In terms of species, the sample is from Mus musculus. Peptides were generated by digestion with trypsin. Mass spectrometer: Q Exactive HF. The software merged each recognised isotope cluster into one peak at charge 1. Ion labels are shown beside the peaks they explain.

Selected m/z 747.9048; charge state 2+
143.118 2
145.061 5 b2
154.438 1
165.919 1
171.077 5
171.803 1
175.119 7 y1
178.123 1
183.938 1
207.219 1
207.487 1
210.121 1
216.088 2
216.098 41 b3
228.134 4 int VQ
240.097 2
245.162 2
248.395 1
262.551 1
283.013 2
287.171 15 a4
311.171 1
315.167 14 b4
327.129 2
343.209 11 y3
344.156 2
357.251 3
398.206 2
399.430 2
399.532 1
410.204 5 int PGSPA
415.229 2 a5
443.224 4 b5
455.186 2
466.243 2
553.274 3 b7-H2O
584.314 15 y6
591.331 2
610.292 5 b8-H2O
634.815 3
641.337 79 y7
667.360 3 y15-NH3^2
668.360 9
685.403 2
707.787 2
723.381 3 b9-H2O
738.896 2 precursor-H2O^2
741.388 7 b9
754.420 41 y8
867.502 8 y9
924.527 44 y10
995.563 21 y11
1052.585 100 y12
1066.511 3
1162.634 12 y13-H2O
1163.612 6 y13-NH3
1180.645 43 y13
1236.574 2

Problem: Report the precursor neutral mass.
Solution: The neutral mass is 1493.795 Da, from (m/z − 1.00728) × 2.

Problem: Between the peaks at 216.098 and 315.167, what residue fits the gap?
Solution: The spacing comes out at 99.069. That corresponds to valine (V), residue mass 99.068.

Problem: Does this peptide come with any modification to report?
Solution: No, none.

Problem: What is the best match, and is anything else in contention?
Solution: SGAVQGAGLLGPGSPAR, probability 99%

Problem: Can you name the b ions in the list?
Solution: b2, b3, b4, b5 and b9.

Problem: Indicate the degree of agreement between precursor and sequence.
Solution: Since the calculated m/z is 747.9048, the error works out to 0.0 ppm.